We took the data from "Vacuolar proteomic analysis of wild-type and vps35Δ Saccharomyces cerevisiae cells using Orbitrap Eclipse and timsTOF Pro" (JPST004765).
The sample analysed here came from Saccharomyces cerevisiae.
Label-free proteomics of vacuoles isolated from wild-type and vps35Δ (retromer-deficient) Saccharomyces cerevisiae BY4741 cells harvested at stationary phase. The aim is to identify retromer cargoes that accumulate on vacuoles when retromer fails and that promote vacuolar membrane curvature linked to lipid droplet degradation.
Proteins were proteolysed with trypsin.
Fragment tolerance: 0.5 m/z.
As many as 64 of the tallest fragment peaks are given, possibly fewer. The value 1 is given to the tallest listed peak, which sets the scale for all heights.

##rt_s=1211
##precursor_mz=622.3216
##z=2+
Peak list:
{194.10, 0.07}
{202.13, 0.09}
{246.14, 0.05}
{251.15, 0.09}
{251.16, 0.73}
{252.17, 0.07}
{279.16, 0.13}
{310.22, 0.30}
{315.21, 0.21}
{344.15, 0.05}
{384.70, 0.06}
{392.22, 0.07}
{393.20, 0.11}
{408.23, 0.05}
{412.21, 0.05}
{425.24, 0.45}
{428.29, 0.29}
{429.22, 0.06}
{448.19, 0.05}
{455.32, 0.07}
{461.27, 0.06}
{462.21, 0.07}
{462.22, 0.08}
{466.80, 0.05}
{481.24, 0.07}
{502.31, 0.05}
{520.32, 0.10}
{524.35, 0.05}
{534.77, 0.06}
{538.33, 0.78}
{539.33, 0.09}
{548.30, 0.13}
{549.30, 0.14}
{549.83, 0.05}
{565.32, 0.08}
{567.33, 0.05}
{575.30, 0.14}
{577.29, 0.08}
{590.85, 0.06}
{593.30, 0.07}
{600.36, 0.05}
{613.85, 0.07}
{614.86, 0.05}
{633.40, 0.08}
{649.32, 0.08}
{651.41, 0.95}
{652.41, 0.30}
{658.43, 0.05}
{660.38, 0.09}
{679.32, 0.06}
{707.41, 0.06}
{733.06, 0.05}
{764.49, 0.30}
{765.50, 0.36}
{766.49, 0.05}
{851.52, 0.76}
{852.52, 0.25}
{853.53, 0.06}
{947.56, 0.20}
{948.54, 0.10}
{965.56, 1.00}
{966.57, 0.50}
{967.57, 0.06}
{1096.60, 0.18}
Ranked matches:
- FMNSLILDYK, very high
Mods: none
Molecular formula: C58H90N12O16S
Calculated monoisotopic mass: 1242.6318 Da
Error: -2.6 ppm
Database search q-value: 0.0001
Explained peaks: 251.16 a(2); 279.16 b(2); 310.22 y(2); 393.20 b(3); 408.23 y(3)-NH3; 425.24 y(3); 462.22 b(4)-H2O; 520.32 y(4)-H2O; 538.33 y(4); 539.33 y(4) isotope; 565.32 a(5); 575.30 b(5)-H2O; 593.30 b(5); 633.40 y(5)-H2O; 651.41 y(5); 652.41 y(5) isotope; 764.49 y(6); 851.52 y(7); 852.52 y(7) isotope; 947.56 y(8)-H2O; 965.56 y(8); 966.57 y(8) isotope; 1096.60 y(9)